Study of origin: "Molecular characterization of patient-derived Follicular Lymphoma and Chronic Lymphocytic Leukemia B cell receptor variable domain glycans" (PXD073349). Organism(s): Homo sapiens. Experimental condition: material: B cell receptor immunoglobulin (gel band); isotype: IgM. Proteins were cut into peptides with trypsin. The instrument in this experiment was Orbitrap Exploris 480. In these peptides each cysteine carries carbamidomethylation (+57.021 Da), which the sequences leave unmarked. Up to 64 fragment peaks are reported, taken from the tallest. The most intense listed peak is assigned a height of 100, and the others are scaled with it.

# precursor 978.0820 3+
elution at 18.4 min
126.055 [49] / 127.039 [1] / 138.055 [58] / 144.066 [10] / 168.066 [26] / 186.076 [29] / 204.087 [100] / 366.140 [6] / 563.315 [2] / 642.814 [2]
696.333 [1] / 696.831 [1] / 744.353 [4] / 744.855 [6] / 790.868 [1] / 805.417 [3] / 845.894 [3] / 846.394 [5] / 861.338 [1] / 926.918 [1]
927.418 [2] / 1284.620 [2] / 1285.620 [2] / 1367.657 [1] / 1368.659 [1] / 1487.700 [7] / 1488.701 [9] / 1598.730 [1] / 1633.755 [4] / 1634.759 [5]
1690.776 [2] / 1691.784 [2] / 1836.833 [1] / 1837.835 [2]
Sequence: no confident match